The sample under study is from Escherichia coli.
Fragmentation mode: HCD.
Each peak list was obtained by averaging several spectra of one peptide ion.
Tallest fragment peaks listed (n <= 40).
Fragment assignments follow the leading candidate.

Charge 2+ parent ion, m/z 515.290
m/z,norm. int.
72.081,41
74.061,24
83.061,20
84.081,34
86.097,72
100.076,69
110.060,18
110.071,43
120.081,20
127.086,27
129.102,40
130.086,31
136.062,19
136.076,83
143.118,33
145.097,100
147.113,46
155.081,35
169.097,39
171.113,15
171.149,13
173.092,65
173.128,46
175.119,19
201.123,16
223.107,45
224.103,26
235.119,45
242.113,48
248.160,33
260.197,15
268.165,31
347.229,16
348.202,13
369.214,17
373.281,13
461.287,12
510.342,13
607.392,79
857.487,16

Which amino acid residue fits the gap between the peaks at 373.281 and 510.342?
A gap of 137.061 fits histidine (H), residue mass 137.059.

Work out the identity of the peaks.
147.11,y1
260.20,y2
373.28,y3
510.34,y4
607.39,y5
857.49,y7
173.09,b2
129.10,y1-H2O
130.09,y1-NH3
155.08,b2-H2O
242.11,b3-H2O
145.10,a2
235.12,int(PH)
348.20,int(PHL)
461.29,int(PHLL)
74.06,immonium T
84.08,immonium K-NH3
86.10,immonium L/I
110.07,immonium H
136.08,immonium Y

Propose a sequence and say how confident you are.
ATSYPHLLK, firm

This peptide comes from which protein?
ATP phosphoribosyltransferase (hisG, P60757), residues 128 to 136.

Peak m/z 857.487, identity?
Assignment for m/z 857.487: y7, i.e. the last 7 residues (SYPHLLK), charge 1+.